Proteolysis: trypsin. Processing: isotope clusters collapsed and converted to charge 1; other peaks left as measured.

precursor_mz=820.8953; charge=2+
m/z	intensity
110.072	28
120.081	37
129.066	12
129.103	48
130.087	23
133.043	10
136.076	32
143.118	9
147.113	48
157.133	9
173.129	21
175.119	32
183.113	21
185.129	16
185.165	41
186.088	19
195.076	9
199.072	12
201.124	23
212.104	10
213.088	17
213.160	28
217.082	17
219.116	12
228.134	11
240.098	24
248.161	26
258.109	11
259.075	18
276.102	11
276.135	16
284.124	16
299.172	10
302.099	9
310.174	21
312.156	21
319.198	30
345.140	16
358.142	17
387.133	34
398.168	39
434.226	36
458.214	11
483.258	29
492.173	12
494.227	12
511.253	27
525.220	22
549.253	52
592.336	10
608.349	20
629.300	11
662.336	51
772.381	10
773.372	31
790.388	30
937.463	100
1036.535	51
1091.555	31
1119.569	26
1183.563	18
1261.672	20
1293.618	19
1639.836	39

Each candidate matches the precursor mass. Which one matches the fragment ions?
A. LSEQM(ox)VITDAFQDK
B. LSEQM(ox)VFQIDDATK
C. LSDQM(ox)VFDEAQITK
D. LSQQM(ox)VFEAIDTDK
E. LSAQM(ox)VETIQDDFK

B
Matched ions (b and y): 5 for A, 11 for B, 3 for C, 3 for D and 2 for E.

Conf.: 0.99
Fragment ions: 120.081 immonium F, 129.103 y1-H2O, 130.087 y1-NH3, 147.113 y1, 173.129 a2, 183.113 b2-H2O, 199.072 int SE-H2O, 201.124 b2, 217.082 int SE, 240.098 int EQ-H2O, 248.161 y2, 258.109 int EQ, 276.102 int QM(ox), 276.135 int FQ, 302.099 int DDA, 312.156 b3-H2O, 319.198 y3, 345.140 int SEQ, 434.226 y4, 492.173 int SEQM(ox), 549.253 y5, 662.336 y6, 772.381 y7-H2O, 773.372 y7-NH3, 790.388 y7, 937.463 y8, 1036.535 y9, 1119.569 y10-CH4SO, 1183.563 y10, 1293.618 y11-H2O